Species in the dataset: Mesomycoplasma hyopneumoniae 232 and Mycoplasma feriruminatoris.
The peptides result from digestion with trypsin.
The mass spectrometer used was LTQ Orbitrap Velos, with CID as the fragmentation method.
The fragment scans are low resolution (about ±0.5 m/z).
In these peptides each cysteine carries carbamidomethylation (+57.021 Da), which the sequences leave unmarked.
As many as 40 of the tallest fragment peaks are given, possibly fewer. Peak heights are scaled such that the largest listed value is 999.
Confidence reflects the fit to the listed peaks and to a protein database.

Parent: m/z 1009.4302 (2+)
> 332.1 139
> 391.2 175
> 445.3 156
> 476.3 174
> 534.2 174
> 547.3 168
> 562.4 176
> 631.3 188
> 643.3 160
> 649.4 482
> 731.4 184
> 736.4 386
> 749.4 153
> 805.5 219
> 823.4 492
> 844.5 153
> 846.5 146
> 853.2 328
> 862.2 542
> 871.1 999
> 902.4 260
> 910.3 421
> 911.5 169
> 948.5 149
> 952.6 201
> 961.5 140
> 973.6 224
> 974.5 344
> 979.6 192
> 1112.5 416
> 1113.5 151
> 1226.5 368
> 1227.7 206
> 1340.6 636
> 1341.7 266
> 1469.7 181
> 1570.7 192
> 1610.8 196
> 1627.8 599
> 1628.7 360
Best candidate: NYLGTENNN[Deamidated]SSSSSGTEQK - 85%; alternatively NYLGTENN[Deamidated]NSSSSSGTEQK - 10%
Mods: deamidation on N9
Chemical formula: C79H124N24O38
Calculated monoisotopic mass: 2016.8508 Da
Explained intensity: 65%
Observed mass: 2016.846 Da
Residues whose order the peaks leave open: N9-S10, G15-K19
Fragment ions, assuming the first: b3 (391.2) | y5 (562.4) | y6-H2O (631.3) | y6 (649.4) | y7 (736.4) | y16-H2O 2+ (805.5) | y8 (823.4) | y17 2+ (871.1) | y9 (910.3) | y9 M+1 (911.5) | y18 2+ (952.6) | y11 (1112.5) | y11 M+1 (1113.5) | y12 (1226.5) | y12 M+1 (1227.7) | y13 (1340.6) | y13 M+1 (1341.7) | y14 (1469.7) | y15 (1570.7) | y16 (1627.8) | y16 M+1 (1628.7)